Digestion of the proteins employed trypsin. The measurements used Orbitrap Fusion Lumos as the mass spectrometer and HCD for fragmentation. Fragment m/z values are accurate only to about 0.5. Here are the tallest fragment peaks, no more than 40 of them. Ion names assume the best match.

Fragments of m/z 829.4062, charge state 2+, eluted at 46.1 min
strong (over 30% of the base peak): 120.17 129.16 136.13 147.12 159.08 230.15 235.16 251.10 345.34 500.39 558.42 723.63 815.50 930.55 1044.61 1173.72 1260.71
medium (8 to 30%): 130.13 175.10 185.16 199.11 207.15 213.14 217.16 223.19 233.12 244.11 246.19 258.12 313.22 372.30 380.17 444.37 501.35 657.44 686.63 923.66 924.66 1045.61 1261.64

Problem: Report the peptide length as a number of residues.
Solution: 15 residues.

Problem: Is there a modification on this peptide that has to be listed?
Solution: No, there is none to report.

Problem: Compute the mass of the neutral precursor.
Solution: 1656.798 Da, calculated as (m/z − 1.00728) × 2.

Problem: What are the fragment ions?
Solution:
- 120.17: immonium F
- 129.16: y(1)-H2O
- 147.12: y(1)
- 223.19: a(2)
- 233.12: b(2)-H2O
- 246.19: y(2)
- 251.10: b(2)
- 345.34: y(3)
- 380.17: b(3)-H2O
- 444.37: y(4)
- 558.42: y(5)
- 657.44: y(6)
- 815.50: y(8)
- 930.55: y(9)
- 1044.61: y(10)
- 1045.61: y(10) isotope
- 1173.72: y(11)
- 1260.71: y(12)
- 1261.64: y(12) isotope

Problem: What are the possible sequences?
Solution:
1. YSFSENDGTVNVVVK (0.99)